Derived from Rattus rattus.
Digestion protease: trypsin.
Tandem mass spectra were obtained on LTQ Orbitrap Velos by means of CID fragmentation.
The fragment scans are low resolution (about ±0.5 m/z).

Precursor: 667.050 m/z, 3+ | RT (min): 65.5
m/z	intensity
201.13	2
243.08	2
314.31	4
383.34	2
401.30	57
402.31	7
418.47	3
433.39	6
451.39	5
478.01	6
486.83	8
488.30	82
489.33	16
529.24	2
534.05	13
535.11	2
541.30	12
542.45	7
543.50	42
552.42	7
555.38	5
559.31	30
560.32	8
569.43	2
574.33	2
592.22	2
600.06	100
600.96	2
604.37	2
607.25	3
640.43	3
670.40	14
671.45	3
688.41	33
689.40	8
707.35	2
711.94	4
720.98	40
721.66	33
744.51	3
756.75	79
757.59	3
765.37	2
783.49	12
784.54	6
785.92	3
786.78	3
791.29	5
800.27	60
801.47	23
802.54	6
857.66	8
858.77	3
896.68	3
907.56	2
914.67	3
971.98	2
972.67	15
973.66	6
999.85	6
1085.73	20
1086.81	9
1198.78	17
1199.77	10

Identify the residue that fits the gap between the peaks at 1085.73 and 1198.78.
The two peaks differ by 113.05; this matches leucine or isoleucine (L/I), residue mass 113.08.

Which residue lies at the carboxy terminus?
R = arginine.

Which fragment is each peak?
201.13 y3^2+
383.34 y3-H2O
401.30 y3
402.31 y3 13C
433.39 b1
488.30 y4
489.33 y4 13C
541.30 y5-H2O
543.50 b7^2+
559.31 y5
560.32 y5 13C
600.06 b8^2+
670.40 y6-H2O
688.41 y6
689.40 y6 13C
711.94 b10-H2O^2+
720.98 b10^2+
744.51 b4
756.75 b11^2+
783.49 y7-H2O
784.54 y7-H2O 13C
800.27 b12^2+
857.66 b5
858.77 b5 13C
914.67 y8
972.67 b6
973.66 b6 13C
1085.73 b7
1086.81 b7 13C
1198.78 b8
1199.77 b8 13C

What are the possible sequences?
[iTRAQ8plex]-QTPLIDLLLEASPER, 99%

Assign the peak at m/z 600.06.
At m/z 600.06 the ion is b8^2+, which denotes the first 8 residues (QTPLIDLL), charge 2+.

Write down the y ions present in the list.
y3, y4, y5, y6 and y8.